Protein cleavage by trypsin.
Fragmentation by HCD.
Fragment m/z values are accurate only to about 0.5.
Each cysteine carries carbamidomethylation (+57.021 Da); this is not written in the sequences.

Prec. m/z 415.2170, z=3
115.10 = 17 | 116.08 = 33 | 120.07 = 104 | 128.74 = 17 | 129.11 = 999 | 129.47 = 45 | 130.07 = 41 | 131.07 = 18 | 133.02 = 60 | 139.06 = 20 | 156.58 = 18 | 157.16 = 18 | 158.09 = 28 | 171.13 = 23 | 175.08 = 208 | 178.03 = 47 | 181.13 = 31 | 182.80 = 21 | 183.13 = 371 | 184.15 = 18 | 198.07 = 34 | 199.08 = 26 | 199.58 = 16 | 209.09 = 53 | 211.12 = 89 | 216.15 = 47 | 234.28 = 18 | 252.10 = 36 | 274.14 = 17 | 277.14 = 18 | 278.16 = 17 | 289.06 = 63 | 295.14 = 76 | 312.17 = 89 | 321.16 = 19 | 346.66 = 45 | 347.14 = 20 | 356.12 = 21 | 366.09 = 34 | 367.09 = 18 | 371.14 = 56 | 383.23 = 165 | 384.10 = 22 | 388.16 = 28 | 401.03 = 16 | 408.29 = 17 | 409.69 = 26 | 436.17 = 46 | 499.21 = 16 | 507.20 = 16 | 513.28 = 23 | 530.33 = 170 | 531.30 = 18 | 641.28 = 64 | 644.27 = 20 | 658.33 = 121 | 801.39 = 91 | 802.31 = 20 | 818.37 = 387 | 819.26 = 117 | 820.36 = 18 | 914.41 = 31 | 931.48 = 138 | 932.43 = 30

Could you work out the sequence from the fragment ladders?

The 3+ precursor ion, m/z 415.2170, has neutral mass 1242.629 Da.

y series, C-terminal residue first, counted from water plus a proton (19.018):
y1 175.08: +156.06 = R
y2 312.17: +137.09 = H
y3 383.23: +71.06 = A
y4 530.33: +147.10 = F
y5 658.33: +128.00 = K/Q
y6 818.37: +160.04 = C(+57.02)
y7 931.48: +113.11 = L/I
From the last y ion to the intact peptide (MH+): 312.16 = a gap consistent with R + R

So far the sequence reads (312.16 Da)LC(K/Q)FAHR, with masses in place of the unread parts. L stands for leucine or isoleucine, which have the same mass.

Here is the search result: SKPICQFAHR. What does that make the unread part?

- SKP: calculated 312.180, observed 312.16
Total: 1242.629 Da calculated, 1242.629 Da from the precursor.

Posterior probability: 99%
Assignments:
- y1, 175.08
- y2, 312.17
- y3, 383.23
- y4, 530.33
- y5, 658.33
- y6, 818.37
- y6^2, 409.69
- y7, 931.48
- b2, 216.15
- y1-17, 158.09
- y4-17, 513.28
- y5-17, 641.28
- y6-17, 801.39
- b2-18, 198.07
- imm. F, 120.07
- y3+i, 384.10
- y4+i, 531.30
- y6-17+i, 802.31
- y6+i, 819.26